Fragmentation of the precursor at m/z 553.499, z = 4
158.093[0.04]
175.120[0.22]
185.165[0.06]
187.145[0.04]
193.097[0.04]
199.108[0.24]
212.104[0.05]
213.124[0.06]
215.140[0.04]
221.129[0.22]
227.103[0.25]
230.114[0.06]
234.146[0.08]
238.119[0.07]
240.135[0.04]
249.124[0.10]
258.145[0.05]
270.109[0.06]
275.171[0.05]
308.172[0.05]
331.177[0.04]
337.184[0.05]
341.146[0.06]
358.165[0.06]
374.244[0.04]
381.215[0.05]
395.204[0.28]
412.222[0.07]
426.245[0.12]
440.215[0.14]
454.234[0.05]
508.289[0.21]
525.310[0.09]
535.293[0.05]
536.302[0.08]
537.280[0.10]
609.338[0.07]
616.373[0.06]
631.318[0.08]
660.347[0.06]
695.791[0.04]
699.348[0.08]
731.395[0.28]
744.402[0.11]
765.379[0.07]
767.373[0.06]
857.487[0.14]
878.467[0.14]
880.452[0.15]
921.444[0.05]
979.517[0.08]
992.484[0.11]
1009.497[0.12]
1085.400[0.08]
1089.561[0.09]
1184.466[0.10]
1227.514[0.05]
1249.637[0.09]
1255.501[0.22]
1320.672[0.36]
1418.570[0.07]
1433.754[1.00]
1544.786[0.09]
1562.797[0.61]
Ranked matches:
1. VAHEFMC(cam)DHGAYPSTLGYR - 0.99
Modified residues: carbamidomethylation on C7; Calculated monoisotopic mass: 2209.9673 Da; Bonds covered: 9 of 18; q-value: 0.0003; From protein: Methionine aminopeptidase (map2, A0ABY3ZA35); Location: 80-98; Organism: Streptomyces rimosus; Precursor neutral mass: 2209.967 Da; Residues whose order the peaks leave open: V1-H3, E4-M6, C7-G10, P13-S14, G17-Y18
Peaks accounted for: 395.204 (y3), 1255.501 (b11), 175.120 (y1), 508.289 (y4), 1184.466 (b10), 609.338 (y5), 1418.570 (b12), 358.165 (b6++), 1227.514 (a11), 308.172 (b3), 158.093 (y1-NH3)

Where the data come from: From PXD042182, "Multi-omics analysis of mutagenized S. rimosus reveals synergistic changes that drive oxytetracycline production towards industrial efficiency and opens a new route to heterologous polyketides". Biological source: Streptomyces rimosus subsp. rimosus. Experimental condition: material: cells. Protein digestion was performed with trypsin. Tandem mass spectra were obtained on Q Exactive HF. Fragment peaks have been charge-reduced to 1+ wherever their charge could be determined.